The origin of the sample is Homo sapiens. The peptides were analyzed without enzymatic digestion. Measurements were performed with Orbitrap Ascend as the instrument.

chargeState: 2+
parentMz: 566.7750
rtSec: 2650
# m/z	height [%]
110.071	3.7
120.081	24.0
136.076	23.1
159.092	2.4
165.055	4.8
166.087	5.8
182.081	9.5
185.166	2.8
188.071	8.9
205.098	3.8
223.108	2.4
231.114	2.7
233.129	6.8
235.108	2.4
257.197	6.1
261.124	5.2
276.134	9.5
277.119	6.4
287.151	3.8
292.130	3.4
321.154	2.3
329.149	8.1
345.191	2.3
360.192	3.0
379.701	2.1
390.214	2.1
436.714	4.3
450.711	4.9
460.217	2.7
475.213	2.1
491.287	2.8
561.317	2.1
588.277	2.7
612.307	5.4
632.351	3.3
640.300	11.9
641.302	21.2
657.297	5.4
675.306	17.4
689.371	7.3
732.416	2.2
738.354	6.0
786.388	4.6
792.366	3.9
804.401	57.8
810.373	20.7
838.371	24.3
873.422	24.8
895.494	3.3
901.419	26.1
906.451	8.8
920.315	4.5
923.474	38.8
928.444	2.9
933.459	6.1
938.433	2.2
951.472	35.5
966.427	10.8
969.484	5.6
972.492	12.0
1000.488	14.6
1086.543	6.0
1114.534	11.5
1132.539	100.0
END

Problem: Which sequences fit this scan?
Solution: FRKEAGDFY (0.99)

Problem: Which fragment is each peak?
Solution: immonium F 120.081 | immonium Y 136.076 | y1 182.081 | b2-17 287.151 | y2 329.149 | b6^2 345.191 | b4 561.317 | b5 632.351 | b6 689.371 | b7-18 786.388 | b7 804.401 | a8 923.474 | b8-18 933.459 | b8 951.472 | prec 1132.539

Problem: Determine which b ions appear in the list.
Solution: b4, b5, b6, b7 and b8.